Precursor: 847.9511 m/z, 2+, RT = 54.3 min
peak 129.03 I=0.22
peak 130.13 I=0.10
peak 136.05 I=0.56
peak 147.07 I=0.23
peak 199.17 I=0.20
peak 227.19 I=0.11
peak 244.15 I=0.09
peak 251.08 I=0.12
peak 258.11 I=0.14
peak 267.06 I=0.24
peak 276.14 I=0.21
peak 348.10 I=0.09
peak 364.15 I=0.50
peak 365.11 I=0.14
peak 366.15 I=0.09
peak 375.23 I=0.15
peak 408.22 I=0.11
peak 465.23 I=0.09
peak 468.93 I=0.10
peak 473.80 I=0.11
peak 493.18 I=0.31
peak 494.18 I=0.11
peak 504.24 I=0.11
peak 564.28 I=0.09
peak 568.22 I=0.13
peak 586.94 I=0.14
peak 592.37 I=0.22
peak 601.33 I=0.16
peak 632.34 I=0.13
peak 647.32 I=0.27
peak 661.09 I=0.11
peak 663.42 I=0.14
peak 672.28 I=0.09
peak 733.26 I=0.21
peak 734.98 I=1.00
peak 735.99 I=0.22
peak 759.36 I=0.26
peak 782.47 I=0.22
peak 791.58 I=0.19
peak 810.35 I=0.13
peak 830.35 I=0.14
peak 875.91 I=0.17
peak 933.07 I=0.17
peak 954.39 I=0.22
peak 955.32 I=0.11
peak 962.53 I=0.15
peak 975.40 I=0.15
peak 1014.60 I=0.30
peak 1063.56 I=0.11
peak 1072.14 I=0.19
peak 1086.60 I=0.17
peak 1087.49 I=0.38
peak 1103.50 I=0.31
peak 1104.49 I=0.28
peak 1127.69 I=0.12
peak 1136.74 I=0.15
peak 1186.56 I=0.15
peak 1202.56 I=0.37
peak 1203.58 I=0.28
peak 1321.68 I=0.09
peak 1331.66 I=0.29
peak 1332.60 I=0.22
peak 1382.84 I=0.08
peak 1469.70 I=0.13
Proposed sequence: LLHEVQELTQEVEK
Match confidence: 0.99
Other candidates: none close
Molecular formula: C74H123N19O26 | Theoretical neutral mass: 1693.8887 Da | Matched intensity: 50% | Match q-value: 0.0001 | Neutral mass: 1693.888 Da
Fragment assignments:
m/z 147.07: y1 +K
m/z 276.14: y2 +E
m/z 375.23: y3 +V
m/z 504.24: y4 +E
m/z 632.34: y5 +Q
m/z 733.26: y6 +T
m/z 975.40: y8 +EL
m/z 1103.50: y9 +Q
m/z 1202.56: y10 +V
m/z 1331.66: y11 +E
m/z 734.98: y12++ +H
m/z 791.58: y13++ +L
m/z 227.19: b2 +LL
m/z 364.15: b3 +H
m/z 493.18: b4 +E
m/z 592.37: b5 +V
m/z 962.53: b8 +QEL
m/z 1063.56: b9 +T
m/z 129.03: y1-H2O
m/z 258.11: y2-H2O
m/z 199.17: a2
m/z 465.23: a4
m/z 564.28: a5
m/z 365.11: b3 iso1
m/z 494.18: b4 iso1
m/z 1203.58: y10 iso1
m/z 1332.60: y11 iso1

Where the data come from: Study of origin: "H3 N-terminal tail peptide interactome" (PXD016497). The specimen is from Xenopus laevis. Sample details: material: egg extract; extract: biotinylated H3.3 N-terminal tail peptide pull-down, streptavidin beads. The proteins were cleaved with trypsin. Instrument: Orbitrap Fusion; fragmentation: HCD. Fragments were measured at unit resolution, so match them within 0.5 m/z.